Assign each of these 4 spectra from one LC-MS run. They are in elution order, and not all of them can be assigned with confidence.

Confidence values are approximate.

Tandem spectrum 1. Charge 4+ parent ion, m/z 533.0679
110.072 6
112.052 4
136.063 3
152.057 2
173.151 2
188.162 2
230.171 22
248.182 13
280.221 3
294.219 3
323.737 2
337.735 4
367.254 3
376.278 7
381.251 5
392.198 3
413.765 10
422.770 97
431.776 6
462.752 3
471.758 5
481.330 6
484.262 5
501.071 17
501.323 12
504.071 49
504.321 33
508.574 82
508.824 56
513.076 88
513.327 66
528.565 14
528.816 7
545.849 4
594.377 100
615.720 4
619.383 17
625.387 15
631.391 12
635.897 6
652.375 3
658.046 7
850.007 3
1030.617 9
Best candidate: [+229.1629]-K[+229.1629]SST[+79.9663]PEEVK[+229.1629]K[+229.1629] (0.99)
Intensity explained: 51%; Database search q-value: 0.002; From protein: Cofilin-1 (CFL1, P23528)
Assigned peaks: 376.278 y1, 481.330 y4²⁺, 545.849 y5²⁺, 594.377 y6²⁺, 294.219 b1²⁺, 337.735 b2²⁺, 381.251 b3²⁺, 471.758 b4²⁺, 635.897 y7-H3PO4²⁺, 422.770 b4-H3PO4²⁺, 462.752 b4-H2O²⁺, 508.574 precursor-H3PO4⁴⁺, 528.565 precursor-H2O⁴⁺, 528.816 precursor-NH3⁴⁺, 230.171 whole tag, 508.824 precursor-H3PO4⁴⁺ 13C

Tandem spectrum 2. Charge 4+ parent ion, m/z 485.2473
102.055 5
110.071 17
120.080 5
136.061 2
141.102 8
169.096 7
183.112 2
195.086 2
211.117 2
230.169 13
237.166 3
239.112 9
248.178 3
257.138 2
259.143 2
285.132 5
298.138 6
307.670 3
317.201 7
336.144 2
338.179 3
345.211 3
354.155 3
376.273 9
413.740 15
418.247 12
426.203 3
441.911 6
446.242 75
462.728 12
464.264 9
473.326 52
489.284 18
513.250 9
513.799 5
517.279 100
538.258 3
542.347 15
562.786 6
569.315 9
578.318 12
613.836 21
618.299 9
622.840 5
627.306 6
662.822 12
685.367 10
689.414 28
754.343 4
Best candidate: [+229.1629]-SEAPAEVTHFS[+79.9663]PK[+229.1629] (0.99)
Intensity explained: 92%; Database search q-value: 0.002; From protein: Tetratricopeptide repeat protein 33 (TTC33, Q6PID6)
Assigned peaks: 376.273 y1, 473.326 y2, 237.166 y2²⁺, 462.728 y5²⁺, 513.250 y6²⁺, 562.786 y7²⁺, 627.306 y8²⁺, 662.822 y9²⁺, 317.201 b1, 446.242 b2, 517.279 b3, 685.367 b5, 542.347 y3-H3PO4, 689.414 y4-H3PO4, 345.211 y4-H3PO4²⁺, 413.740 y5-H3PO4²⁺, 464.264 y6-H3PO4²⁺, 513.799 y7-H3PO4²⁺, 578.318 y8-H3PO4²⁺, 618.299 y8-H2O²⁺, 613.836 y9-H3PO4²⁺, 418.247 a2, 489.284 a3, 141.102 internal AP-CO, 169.096 internal AP, 211.117 internal TH-CO, 239.112 internal TH, 257.138 internal HF-CO, 285.132 internal HF, 298.138 internal EAP, 338.179 internal VTH, 102.055 imm. E, 110.071 imm. H, 120.080 imm. F, 230.169 whole tag

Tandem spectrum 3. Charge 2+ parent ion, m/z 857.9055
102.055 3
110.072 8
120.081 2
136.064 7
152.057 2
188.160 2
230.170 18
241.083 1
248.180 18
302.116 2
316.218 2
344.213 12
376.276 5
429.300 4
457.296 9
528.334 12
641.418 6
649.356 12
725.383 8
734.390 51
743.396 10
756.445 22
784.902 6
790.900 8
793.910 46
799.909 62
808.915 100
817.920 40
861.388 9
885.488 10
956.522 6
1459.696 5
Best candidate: [+229.1629]-NLALDEAGQRS[+79.9663]TM (0.65); else [+229.1629]-NLALDEAGQRST[+79.9663]M (0.35)
From protein: Plasma membrane ascorbate-dependent reductase CYBRD1 (CYBRD1, Q53TN4)
Assigned peaks under the best match: 344.213 b1, 457.296 b2, 528.334 b3, 641.418 b4, 756.445 b5, 885.488 b6, 956.522 b7, 649.356 b10²⁺, 861.388 y8-H3PO4, 734.390 b12-H3PO4²⁺, 316.218 a1, 429.300 a2, 808.915 precursor-H3PO4²⁺, 102.055 imm. E, 230.170 whole tag

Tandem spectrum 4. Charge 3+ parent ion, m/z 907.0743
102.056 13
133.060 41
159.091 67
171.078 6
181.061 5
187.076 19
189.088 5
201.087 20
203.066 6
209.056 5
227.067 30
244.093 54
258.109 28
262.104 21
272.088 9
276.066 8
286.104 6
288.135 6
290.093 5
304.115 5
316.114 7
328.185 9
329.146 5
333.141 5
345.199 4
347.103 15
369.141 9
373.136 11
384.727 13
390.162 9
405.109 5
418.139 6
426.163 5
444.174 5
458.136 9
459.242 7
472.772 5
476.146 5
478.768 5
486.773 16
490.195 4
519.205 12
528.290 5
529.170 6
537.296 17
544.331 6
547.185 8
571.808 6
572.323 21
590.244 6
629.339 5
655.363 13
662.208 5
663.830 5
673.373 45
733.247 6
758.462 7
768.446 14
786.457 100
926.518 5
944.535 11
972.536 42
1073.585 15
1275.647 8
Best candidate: [+229.1629]-DNLTLWTS[+79.9663]DMQGDGEEQNK[+229.1629] (0.90)
Intensity explained: 41%; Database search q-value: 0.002; From protein: 14-3-3 protein epsilon (YWHAE, P62258)
Assigned peaks: 345.199 b1, 459.242 b2, 572.323 b3, 673.373 b4, 786.457 b5, 972.536 b6, 1073.585 b7, 655.363 b4-H2O, 768.446 b5-H2O, 544.331 a3, 758.462 a5, 316.114 internal GEE, 444.174 internal GEEQ, 102.056 imm. E, 159.091 imm. W

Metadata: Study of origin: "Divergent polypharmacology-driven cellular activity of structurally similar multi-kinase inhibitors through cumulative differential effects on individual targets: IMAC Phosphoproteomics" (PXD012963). Source species: Homo sapiens. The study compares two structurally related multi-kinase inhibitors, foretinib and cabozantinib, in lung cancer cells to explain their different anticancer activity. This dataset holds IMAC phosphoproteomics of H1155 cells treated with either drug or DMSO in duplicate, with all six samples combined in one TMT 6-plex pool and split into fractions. Sample details: strain: NCI-H1155; material: cells; health: lung cancer cell line; dose: 1 µM; time: 3 h; extract: IMAC phosphopeptide enrichment; tmt channels: DMSO vehicle, foretinib, cabozantinib (duplicates each). Peptides were generated by digestion with trypsin. Spectrometer: Q Exactive.